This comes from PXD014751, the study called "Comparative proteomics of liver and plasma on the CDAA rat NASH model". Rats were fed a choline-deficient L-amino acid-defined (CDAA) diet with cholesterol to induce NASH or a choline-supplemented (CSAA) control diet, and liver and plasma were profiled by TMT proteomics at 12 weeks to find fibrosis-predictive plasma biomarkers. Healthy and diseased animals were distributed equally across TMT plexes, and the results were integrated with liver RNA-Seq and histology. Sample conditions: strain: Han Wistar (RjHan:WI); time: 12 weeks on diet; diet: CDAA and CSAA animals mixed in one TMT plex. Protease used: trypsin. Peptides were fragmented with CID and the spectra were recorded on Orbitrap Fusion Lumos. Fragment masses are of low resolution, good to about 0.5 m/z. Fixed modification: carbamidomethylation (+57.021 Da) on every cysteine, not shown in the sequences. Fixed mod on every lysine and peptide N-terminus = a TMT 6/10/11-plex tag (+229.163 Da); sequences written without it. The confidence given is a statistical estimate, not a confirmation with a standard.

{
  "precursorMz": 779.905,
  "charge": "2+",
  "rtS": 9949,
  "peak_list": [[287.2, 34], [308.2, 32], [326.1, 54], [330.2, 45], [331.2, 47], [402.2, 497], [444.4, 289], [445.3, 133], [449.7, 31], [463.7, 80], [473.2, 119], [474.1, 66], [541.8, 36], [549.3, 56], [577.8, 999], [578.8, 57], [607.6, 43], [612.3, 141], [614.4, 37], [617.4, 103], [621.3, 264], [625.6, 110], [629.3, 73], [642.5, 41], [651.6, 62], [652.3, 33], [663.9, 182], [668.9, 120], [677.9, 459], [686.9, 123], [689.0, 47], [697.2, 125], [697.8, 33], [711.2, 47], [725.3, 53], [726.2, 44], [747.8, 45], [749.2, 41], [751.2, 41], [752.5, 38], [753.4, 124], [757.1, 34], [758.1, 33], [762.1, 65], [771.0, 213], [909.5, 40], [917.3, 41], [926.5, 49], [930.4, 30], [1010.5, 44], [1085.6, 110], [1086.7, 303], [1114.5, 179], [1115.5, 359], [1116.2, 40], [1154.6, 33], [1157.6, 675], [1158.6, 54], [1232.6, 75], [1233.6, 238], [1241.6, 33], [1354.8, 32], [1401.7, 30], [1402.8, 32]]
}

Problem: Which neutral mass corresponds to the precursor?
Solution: Neutral mass: 1557.795 Da; formula: (m/z − 1.00728) × 2.

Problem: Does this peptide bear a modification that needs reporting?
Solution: None.

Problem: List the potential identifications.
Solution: GDARPAEIDSLW [0.99]

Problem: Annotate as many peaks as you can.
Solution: 287.2 = b1, 402.2 = b2, 463.7 = b7^2, 473.2 = b3, 577.8 = b9^2, 612.3 = b4-NH3, 621.3 = b10^2, 629.3 = b4, 668.9 = b11-H2O^2, 677.9 = b11^2, 771.0 = precursor-H2O^2, 909.5 = b7-NH3, 926.5 = b7, 930.4 = y8, 1086.7 = y9, 1154.6 = b9, 1157.6 = y10, 1158.6 = y10 M+1, 1241.6 = b10, 1354.8 = b11

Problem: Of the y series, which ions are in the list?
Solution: y8, y9 and y10.

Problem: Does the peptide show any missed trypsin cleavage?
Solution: No missed cleavages.